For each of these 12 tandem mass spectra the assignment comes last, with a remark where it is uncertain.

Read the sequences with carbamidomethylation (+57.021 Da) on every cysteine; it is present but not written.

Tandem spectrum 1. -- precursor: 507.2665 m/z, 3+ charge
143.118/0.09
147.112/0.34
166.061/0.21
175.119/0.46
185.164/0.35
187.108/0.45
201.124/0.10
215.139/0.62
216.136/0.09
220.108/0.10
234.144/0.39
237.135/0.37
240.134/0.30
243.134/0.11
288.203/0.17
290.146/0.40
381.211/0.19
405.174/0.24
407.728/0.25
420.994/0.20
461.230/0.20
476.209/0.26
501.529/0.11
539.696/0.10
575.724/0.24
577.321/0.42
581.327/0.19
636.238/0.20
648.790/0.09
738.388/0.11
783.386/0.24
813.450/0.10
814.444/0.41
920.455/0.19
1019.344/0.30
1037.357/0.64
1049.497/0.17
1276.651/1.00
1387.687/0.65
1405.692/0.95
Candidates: no peptide assigned

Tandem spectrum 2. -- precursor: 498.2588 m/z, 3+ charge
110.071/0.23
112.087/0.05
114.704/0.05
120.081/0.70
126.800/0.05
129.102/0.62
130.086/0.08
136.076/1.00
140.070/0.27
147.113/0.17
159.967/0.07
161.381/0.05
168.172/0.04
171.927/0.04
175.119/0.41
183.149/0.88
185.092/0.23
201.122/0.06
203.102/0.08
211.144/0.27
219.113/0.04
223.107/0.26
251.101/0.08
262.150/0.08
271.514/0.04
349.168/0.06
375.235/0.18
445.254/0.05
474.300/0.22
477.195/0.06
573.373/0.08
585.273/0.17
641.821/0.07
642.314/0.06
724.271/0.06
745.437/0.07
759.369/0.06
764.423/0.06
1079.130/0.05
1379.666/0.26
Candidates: unknown

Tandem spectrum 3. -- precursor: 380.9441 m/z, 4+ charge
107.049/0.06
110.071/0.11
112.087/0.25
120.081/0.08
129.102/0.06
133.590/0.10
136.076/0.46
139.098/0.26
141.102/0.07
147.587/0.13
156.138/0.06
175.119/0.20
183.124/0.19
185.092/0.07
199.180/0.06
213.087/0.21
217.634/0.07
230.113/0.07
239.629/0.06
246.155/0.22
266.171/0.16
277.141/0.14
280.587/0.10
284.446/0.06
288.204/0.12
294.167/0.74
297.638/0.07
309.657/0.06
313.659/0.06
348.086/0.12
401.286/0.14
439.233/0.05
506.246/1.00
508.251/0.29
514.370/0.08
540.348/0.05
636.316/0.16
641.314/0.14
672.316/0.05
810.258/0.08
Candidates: no confident match

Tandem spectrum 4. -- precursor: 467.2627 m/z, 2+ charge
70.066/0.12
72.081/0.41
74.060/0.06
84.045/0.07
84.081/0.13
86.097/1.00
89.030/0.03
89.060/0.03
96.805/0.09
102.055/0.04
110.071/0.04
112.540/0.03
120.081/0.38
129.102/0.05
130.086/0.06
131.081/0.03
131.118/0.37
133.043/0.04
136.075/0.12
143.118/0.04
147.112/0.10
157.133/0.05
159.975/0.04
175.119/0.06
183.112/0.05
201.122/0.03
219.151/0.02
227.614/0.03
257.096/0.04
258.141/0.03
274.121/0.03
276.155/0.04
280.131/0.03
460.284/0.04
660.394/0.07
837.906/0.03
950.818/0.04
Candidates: unknown

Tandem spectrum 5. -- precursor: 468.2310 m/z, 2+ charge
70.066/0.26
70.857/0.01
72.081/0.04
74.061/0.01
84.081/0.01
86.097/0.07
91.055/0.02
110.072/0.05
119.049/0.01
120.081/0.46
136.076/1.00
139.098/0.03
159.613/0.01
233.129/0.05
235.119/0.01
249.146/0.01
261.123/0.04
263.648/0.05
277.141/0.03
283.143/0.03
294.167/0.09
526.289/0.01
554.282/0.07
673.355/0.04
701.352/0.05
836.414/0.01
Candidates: unknown

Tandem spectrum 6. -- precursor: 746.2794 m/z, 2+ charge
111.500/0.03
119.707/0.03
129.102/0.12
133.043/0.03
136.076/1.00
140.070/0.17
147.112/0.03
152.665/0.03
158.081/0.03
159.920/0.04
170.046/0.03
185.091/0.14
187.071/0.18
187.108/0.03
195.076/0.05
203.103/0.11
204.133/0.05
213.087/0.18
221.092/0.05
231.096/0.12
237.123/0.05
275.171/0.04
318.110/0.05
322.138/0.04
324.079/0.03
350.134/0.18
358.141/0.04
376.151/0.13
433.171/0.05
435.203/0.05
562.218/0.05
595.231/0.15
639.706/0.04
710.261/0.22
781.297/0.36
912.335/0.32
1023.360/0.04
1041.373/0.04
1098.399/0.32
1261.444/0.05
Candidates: no peptide assigned

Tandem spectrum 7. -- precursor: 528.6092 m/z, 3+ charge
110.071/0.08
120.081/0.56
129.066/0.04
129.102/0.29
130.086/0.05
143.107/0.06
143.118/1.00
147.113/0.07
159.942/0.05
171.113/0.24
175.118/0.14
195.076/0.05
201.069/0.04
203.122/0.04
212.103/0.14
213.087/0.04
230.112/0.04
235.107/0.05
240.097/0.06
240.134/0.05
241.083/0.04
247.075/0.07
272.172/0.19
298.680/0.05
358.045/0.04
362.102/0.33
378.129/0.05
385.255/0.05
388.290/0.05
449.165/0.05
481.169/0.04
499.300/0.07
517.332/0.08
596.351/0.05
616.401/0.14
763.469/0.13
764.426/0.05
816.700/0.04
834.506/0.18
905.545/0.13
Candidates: no confident match

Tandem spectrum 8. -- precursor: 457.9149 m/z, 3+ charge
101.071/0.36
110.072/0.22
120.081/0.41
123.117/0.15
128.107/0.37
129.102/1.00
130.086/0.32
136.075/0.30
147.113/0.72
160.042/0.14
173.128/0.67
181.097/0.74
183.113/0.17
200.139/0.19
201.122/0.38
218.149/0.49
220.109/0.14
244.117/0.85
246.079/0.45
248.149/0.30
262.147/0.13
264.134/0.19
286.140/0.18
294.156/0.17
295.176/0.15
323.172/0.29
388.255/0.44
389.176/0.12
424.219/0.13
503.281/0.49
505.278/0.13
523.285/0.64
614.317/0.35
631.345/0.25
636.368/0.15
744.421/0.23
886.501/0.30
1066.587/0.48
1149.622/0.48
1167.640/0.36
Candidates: unassigned

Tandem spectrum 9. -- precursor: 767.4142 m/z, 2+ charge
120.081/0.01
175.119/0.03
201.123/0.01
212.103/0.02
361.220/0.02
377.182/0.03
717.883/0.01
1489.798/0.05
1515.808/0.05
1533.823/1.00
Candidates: no reliable match

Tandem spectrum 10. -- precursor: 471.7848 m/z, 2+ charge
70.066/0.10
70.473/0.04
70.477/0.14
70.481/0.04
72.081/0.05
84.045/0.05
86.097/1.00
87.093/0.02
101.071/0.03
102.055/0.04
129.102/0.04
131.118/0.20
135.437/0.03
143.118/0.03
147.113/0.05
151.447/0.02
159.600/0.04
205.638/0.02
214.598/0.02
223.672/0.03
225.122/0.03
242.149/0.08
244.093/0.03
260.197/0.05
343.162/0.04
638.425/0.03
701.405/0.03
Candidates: no reliable match

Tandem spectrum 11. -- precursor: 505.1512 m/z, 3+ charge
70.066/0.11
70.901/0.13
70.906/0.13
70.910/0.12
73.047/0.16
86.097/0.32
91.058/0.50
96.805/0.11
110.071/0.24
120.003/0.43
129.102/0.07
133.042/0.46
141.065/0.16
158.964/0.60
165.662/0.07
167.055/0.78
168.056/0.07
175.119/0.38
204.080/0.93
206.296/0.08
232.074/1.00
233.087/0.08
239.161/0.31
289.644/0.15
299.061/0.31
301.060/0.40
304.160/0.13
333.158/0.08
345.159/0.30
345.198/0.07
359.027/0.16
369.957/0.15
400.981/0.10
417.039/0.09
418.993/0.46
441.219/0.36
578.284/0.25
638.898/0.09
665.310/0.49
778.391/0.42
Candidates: unassigned

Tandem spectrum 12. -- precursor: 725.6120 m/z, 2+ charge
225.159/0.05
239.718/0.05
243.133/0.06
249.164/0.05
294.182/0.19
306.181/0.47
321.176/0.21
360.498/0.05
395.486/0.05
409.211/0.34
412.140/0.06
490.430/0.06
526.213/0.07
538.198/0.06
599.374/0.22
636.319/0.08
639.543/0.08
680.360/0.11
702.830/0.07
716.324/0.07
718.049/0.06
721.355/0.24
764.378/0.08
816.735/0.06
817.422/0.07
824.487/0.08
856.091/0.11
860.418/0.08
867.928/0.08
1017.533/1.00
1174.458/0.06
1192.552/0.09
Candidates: unidentified

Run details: The sample under study is from Homo sapiens. Digestion protease: trypsin. Source instrument: Q Exactive. Peaks come from MaxQuant's processed lists, in which most multiply charged fragments are given as 1+.